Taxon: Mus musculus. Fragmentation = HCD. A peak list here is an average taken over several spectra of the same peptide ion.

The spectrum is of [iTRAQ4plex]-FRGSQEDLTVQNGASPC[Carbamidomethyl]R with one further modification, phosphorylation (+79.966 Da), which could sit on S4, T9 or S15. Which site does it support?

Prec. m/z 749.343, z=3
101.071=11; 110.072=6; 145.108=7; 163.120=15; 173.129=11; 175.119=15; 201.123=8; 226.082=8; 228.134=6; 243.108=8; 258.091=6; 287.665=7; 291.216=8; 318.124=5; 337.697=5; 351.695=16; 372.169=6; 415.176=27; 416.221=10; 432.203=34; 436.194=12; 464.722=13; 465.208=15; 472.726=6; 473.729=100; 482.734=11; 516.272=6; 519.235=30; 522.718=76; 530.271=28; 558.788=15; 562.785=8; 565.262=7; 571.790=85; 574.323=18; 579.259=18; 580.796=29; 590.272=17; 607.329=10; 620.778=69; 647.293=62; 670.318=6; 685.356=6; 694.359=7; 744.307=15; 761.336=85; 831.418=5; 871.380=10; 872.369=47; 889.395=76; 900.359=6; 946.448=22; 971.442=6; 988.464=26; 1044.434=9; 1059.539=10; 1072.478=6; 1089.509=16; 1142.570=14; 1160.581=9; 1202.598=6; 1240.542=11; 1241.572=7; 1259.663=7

S4 is the site: [iTRAQ4plex]-FRGS[Phospho]QEDLTVQNGASPC[Carbamidomethyl]R. The ion evidence from b7(2+) at 522.718, b8(2+) at 579.259 and y10 at 1089.509 matches a modified S4 and not a modification on T9. b7(2+) at 522.718, y7 at 761.336 and y8 at 889.395 will fit S4 but will not fit S15.

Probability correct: 99%
Identified fragments: immonium Q 101.071, whole tag 145.108, internal TV-CO 173.129, y1 175.119, internal TV 201.123, internal VQ 228.134, internal QN 243.108, internal PC[Carbamidomethyl] 258.091, b4-H3PO4(2+) 287.665, y2-NH3 318.124, b5-H3PO4(2+) 351.695, y7-H2O(2+) 372.169, y3-NH3 415.176, y3 432.203, y8-H2O(2+) 436.194, b6(2+) 465.208, b7-H3PO4(2+) 473.729, y4 519.235, b7(2+) 522.718, b8-H3PO4(2+) 530.271, b4-H3PO4 574.323, b8(2+) 579.259, b9-H3PO4(2+) 580.796, y5 590.272, b9-H2O(2+) 620.778, y6 647.293, b10-H2O(2+) 670.318, b11-H3PO4(2+) 694.359, y7-NH3 744.307, y7 761.336, b6-H3PO4 831.418, y8-NH3 872.369, y8 889.395, b7-H3PO4 946.448, y9-NH3 971.442, y9 988.464, b7 1044.434, b8-H3PO4 1059.539, y10-NH3 1072.478, y10 1089.509, b9-H3PO4 1160.581, y11 1202.598, b9-H2O 1240.542